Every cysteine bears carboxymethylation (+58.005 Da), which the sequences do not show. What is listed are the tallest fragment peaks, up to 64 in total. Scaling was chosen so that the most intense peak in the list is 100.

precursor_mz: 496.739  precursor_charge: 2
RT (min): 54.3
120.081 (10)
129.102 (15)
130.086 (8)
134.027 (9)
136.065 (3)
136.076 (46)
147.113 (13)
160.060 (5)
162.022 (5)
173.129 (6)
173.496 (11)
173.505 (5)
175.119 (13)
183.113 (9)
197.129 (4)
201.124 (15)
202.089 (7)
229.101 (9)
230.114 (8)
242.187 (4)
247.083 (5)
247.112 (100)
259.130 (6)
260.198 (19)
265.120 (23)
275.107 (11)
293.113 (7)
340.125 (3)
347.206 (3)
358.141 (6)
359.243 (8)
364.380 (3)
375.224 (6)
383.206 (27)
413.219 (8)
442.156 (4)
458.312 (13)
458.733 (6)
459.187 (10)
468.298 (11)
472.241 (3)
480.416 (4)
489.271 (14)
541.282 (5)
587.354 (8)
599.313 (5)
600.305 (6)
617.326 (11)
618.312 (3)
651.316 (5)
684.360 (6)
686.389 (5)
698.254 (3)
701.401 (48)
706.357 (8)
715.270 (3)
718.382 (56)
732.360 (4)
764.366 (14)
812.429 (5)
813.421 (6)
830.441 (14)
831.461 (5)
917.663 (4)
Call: CLTQNDLK (0.99)
Chemical formula: C40H69N11O16S | Matched intensity: 42% | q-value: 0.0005 | Source protein: Rho-associated protein kinase 2 (ROCK2, O75116) | Residues: 804-811 | Precursor neutral mass: 991.463 Da | Residues the ladder does not order: none
Annotated peaks: 129.102 = y1-18 | 130.086 = y1-17 | 134.027 = a1 | 147.113 = y1 | 242.187 = y2-18 | 247.112 = a2 | 260.198 = y2 | 275.107 = b2 | 358.141 = b3-18 | 375.224 = y3 | 459.187 = int. TQND | 472.241 = y4-17 | 489.271 = y4 | 599.313 = y5-18 | 600.305 = y5-17 | 617.326 = y5 | 715.270 = b6-18 | 718.382 = y6 | 831.461 = y7
Probable second peptide in the scan: YENEVALR (2+), giving 175.119 = y1 | 293.113 = b2 | 359.243 = y3 | 458.312 = y4 | 587.354 = y5 | 701.401 = y6 | 830.441 = y7

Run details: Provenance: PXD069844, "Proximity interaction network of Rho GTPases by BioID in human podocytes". The biological material was derived from Homo sapiens. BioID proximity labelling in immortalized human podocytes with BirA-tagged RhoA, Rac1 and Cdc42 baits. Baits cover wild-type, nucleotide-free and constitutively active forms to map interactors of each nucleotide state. Recorded for this sample: material: immortalized podocytes, streptavidin pulldown. The peptides result from digestion with trypsin. Acquisition instrument: Orbitrap Fusion.